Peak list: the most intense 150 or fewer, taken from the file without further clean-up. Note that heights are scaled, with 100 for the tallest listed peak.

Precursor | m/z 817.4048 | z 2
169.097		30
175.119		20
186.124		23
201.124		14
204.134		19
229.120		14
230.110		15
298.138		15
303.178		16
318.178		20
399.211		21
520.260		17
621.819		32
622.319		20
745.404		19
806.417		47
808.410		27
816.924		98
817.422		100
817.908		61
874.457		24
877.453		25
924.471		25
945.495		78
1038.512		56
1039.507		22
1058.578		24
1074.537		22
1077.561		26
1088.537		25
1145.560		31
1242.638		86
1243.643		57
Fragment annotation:
m/z 175.119: y1
m/z 745.404: y6
m/z 874.457: y7
m/z 945.495: y8
m/z 1074.537: y9
m/z 1145.560: y10
m/z 1242.638: y11
m/z 621.819: y11 2+
m/z 229.120: b2
m/z 201.124: a2
m/z 808.410: precursor-H2O 2+
m/z 169.097: PA internal
m/z 298.138: PAE internal
m/z 622.319: y11 2+ 13C
m/z 1243.643: y11 13C
Proposed peptides:
  IDYPAEAEEQTLVR: near certain, 99%
Formula: C71H112N18O26
Monoisotopic mass: 1632.7995 Da
Mass error: -2.7 ppm
Explained intensity: 43%
Bonds covered: 8 of 13
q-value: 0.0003
Organism: Pseudomonas aeruginosa
Probable co-eluting peptide: NQRPELWNIYNGK (2+, m/z 816.42): y2 204.134, y3 318.178, b3 399.211, b7 924.471, b8 1038.512

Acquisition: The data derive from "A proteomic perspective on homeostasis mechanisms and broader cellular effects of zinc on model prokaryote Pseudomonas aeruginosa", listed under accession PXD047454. The sample was obtained from Pseudomonas aeruginosa PAO1. Proteomic study of how zinc availability affects Pseudomonas aeruginosa, comparing cultures grown in M9 minimal medium with or without 14.2 µM added Zn2+. Strain MPAO1 and a cntM knockout unable to make the zinc-complexing metabolite pseudopaline were used, with biological triplicates analysed by both DDA and DIA. Enzyme: trypsin. Spectra from Q Exactive.